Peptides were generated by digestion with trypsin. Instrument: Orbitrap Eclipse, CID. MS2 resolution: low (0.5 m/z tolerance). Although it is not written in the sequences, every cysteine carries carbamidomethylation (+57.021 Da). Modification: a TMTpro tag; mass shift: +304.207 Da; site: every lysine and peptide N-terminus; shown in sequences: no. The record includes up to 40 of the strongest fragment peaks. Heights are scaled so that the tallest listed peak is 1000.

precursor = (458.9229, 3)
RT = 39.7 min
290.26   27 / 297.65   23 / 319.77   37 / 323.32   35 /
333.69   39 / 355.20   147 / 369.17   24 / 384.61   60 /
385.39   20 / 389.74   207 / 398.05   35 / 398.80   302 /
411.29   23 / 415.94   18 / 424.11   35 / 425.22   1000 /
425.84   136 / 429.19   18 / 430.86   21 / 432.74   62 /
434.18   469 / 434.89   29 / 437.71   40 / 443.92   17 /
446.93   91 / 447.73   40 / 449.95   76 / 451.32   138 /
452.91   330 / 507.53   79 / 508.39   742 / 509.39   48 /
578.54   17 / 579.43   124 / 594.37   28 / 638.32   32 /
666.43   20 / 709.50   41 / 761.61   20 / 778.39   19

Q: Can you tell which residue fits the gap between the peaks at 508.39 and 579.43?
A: The match is alanine (A): gap 71.04, residue mass 71.04.

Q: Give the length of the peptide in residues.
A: It has 8 residues.

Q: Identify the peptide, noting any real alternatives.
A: DAM[+15.9949]ASAGK
Match probability: 99%

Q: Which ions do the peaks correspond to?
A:
451.32,y1+
508.39,y2+
579.43,y3+
290.26,y3++
666.43,y4+
333.69,y4++
638.32,b3+
709.50,b4+
355.20,b4++
398.80,b5++
434.18,b6++
389.74,b5-H2O++
425.22,b6-H2O++
452.91,precursor-H2O+++
509.39,y2+ M+1

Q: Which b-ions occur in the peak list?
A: b3, b4, b5 and b6.

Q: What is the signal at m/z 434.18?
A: m/z 434.18 corresponds to b6++, i.e. the first 6 residues (DAMASA), charge 2+.